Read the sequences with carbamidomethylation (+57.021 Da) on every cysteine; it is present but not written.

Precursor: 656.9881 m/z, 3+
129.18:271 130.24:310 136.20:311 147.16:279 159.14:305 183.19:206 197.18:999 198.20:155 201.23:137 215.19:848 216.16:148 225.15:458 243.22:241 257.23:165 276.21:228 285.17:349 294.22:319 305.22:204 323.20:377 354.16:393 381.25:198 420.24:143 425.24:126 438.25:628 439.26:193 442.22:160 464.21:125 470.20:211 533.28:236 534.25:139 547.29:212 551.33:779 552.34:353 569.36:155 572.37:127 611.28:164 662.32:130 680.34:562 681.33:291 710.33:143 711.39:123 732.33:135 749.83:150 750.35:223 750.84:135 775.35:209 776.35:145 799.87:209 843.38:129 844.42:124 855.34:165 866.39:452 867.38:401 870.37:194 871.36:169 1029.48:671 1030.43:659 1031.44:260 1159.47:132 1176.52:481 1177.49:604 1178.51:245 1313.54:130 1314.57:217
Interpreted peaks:
147.16 y(1)
294.22 y(2)
381.25 y(3)
438.25 y(4)
551.33 y(5)
680.34 y(6)
866.39 y(7)
1029.48 y(8)
1176.52 y(9)
1313.54 y(10)
750.35 y(12) 2+
799.87 y(13) 2+
243.22 b(2)
129.18 y(1)-H2O
420.24 y(4)-H2O
662.32 y(6)-H2O
225.15 b(2)-H2O
354.16 b(3)-H2O
775.35 b(7)-H2O
215.19 a(2)
276.21 y(2)-H2O or y(5) 2+
533.28 y(5)-H2O or y(13) 3+
136.20 Y immonium
159.14 W immonium
439.26 y(4) isotope
681.33 y(6) isotope
What it could be:
* ELEVGQHFYWELGSFK | 99%
Mods: none
Molecular formula: C94H129N21O26
Intensity explained: 51%
Cleavages seen: 13 of 15
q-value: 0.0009
Organism: Trichodesmium erythraeum
Precursor neutral mass: 1967.942 Da
Order taken from the database: E1-L2, G5-Q6

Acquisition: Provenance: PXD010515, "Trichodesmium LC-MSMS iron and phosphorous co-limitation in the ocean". Organism of origin: Trichodesmium erythraeum IMS101. The sample: strain: IMS101. Proteins were subjected to digestion with trypsin. The peptides were measured on Orbitrap Fusion. Fragment m/z values are accurate only to about 0.5.